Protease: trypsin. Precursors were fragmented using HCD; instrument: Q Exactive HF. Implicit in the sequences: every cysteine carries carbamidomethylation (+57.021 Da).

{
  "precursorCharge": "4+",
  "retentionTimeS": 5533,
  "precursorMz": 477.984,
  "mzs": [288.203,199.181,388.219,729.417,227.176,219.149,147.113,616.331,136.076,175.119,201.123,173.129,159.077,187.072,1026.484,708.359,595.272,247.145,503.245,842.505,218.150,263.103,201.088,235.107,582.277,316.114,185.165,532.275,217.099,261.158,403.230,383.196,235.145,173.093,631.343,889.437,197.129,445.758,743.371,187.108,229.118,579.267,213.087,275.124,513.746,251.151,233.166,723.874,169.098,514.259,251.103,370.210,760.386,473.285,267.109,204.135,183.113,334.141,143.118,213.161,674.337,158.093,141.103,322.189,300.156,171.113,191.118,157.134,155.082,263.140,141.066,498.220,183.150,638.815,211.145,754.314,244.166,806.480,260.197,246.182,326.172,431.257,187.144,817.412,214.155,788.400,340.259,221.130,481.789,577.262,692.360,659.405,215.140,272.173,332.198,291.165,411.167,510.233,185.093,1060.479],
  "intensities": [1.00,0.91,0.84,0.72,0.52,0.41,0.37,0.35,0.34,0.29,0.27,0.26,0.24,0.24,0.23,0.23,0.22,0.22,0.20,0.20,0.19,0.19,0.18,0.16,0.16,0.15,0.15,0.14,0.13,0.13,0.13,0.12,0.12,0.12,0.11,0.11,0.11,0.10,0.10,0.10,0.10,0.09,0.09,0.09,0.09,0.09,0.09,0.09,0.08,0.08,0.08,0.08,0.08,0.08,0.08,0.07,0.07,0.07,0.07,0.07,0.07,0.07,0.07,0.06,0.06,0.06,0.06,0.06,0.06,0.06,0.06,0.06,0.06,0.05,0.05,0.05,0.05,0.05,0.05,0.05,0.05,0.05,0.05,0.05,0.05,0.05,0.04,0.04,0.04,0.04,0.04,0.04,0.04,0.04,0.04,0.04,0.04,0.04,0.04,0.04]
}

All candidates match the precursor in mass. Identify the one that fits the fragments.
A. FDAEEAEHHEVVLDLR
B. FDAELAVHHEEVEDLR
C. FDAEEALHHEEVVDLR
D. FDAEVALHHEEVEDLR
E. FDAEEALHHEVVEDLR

(D)
The b and y ion matches total 7 for A, 14 for B, 7 for C, 16 for D and 9 for E.

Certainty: 99%
Fragment assignments: {"288.20": "y2", "175.12": "y1", "1026.48": "y8", "263.10": "b2", "235.11": "a2", "582.28": "y9 2+", "316.11": "internal DAE", "532.28": "y4", "403.23": "y3", "631.34": "y5", "889.44": "y7", "513.75": "y8 2+", "723.87": "y12 2+", "514.26": "y4-H2O", "760.39": "y6", "334.14": "b3", "674.34": "y11 2+", "158.09": "y1-NH3", "322.19": "internal ALH", "300.16": "internal AEV", "638.82": "y10 2+", "788.40": "y13 2+"}
Looks chimeric with: ILIIDPSGK [z=2] - y1 147.11, y2 204.14, b2 227.18, y3 291.17, b3 340.26, y4 388.22, y5 503.25, y6 616.33, y7 729.42, y8 842.51